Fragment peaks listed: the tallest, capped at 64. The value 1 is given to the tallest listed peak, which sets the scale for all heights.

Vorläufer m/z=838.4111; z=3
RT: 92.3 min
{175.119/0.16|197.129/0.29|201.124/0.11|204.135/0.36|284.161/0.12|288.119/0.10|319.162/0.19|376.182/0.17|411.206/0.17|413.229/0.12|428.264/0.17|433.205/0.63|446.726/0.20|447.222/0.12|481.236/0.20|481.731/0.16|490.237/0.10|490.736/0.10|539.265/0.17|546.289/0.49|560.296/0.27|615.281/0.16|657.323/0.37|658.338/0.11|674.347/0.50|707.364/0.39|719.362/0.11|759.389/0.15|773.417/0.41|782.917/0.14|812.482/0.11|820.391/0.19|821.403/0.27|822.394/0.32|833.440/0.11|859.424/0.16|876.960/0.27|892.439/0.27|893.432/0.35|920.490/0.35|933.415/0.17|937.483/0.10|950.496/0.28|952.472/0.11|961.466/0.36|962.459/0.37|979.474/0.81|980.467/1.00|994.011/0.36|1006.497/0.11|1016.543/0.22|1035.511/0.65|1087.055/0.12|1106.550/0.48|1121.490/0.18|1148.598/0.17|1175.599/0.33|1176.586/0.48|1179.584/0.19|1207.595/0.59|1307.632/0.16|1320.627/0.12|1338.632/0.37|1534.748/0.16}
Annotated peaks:
204.135 y2 +GK
319.162 y3 +D
376.182 y4 +G
433.205 y5 +G
546.289 y6 +I
674.347 y7 +Q
773.417 y8 +V
920.490 y9 +F
1035.511 y10 +D
1106.550 y11 +A
1207.595 y12 +T
1338.632 y13 +M
719.362 y14++ +V
1534.748 y15 +P
413.229 b4
560.296 b5 +F
707.364 b6 +F
821.403 b7 +N
411.206 b7++
892.439 b8 +A
446.726 b8++
979.474 b9 +S
490.237 b9++
1175.599 b11 +PV
657.323 y7-NH3
1320.627 y13-H2O
961.466 b9-H2O
962.459 b9-NH3
481.236 b9-H2O++
481.731 b9-NH3++
197.129 PV internal
284.161 SPV internal
288.119 TAD internal
615.281 PVMTAD internal
490.736 b9++ M+1
Best hit: RANAFFNASPVMTADFVQIGGDGK
Confidence: 99%
Elemental formula: C111H169N31O34S | Monoisotopic mass: 2512.2169 Da | Bonds covered: 19 of 23 | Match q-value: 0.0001 | Neutral mass: 2512.211 Da

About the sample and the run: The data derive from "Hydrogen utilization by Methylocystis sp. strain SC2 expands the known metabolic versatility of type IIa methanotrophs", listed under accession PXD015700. Taxon: Methylocystis hydrogenophila. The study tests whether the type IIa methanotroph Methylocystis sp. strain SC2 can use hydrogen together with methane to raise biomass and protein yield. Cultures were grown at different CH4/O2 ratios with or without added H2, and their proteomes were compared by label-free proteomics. Conditions of this sample: strain: SC2; material: cells. Proteolytic enzyme: trypsin. The mass spectrometer was Q Exactive.